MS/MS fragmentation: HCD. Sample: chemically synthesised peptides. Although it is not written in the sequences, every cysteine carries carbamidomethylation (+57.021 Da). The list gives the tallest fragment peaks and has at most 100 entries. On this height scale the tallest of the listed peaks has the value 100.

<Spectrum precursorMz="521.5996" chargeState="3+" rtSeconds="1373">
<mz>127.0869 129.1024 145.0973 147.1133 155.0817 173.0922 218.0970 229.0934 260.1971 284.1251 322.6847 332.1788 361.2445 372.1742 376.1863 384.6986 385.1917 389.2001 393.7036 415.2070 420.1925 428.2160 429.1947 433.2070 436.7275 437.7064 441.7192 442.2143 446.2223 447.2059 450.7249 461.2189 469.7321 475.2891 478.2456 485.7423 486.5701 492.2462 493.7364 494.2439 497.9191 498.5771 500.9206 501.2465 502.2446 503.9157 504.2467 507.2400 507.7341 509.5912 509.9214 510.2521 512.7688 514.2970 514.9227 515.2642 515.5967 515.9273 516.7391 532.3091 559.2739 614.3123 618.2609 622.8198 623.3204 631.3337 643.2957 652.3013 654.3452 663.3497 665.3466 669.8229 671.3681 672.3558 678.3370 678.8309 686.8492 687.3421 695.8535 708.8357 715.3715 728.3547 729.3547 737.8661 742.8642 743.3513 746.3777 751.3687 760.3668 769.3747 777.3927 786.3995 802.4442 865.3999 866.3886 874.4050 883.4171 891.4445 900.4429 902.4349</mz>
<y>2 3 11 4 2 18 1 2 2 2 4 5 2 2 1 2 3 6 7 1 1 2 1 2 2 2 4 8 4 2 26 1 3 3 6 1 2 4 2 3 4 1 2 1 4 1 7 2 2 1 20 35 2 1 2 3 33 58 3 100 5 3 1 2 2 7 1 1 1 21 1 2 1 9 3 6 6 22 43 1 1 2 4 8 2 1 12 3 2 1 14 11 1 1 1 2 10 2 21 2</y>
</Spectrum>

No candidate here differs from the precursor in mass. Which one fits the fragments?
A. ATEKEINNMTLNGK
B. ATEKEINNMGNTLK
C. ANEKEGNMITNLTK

Answer B: ATEKEINNMGNTLK. Matched b and y ions: 20 for A, 22 for B and 6 for C.

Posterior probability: 99%
Annotated peaks: 129.1024 [y1-18], 145.0973 [a2], 147.1133 [y1], 155.0817 [b2-18], 173.0922 [b2], 229.0934 [int. NN], 260.1971 [y2], 284.1251 [b3-18], 332.1788 [y6^2], 361.2445 [y3], 384.6986 [b7-18^2], 385.1917 [b7-17^2], 389.2001 [y7^2], 393.7036 [b7^2], 437.7064 [y8-17^2], 441.7192 [b8-18^2], 442.2143 [b8-17^2], 446.2223 [y8^2], 450.7249 [b8^2], 475.2891 [y4], 497.9191 [y13^3], 507.2400 [b9-18^2], 507.7341 [b9-17^2], 514.2970 [y5-18], 515.5967 [precursor-18^3], 515.9273 [precursor-17^3], 532.3091 [y5], 559.2739 [b5], 622.8198 [y11-17^2], 623.3204 [y11-17^2 13C], 631.3337 [y11^2], 643.2957 [b12-18^2], 652.3013 [b12^2], 654.3452 [b6-18], 663.3497 [y6], 672.3558 [b6], 686.8492 [y12-18^2], 687.3421 [y12-17^2], 695.8535 [y12^2], 737.8661 [y13-17^2], 746.3777 [y13^2], 760.3668 [y7-17], 769.3747 [b7-17], 777.3927 [y7], 786.3995 [b7], 874.4050 [y8-17], 883.4171 [b8-17], 891.4445 [y8], 900.4429 [b8]